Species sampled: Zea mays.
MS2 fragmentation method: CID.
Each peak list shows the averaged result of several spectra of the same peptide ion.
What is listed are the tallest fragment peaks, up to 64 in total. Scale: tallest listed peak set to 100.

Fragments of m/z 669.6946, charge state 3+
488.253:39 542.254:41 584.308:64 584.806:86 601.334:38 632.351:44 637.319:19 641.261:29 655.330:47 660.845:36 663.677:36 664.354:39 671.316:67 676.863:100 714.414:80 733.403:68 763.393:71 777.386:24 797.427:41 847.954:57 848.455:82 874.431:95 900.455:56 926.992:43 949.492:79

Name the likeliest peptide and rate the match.
GPSATQIGKPAVHMASVDLK
Confidence: 0.99
Competing matches: none

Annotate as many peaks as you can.
b6 542.25
y11²⁺ 584.31
y11²⁺+i 584.81
y6 632.35
b7-H2O 637.32
b7 655.33
precursor-H2O³⁺ 663.68
y13²⁺ 676.86
y14²⁺ 733.40
y7 763.39
y15²⁺ 797.43
y16²⁺ 847.95
y16²⁺+i 848.46
b18²⁺ 874.43
y8 900.46
y18²⁺ 926.99

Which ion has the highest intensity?
Ion y13²⁺ is the peak at m/z 676.863: the last 13 residues (GKPAVHMASVDLK), charge 2+.

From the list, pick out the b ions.
b6, b7 and b18.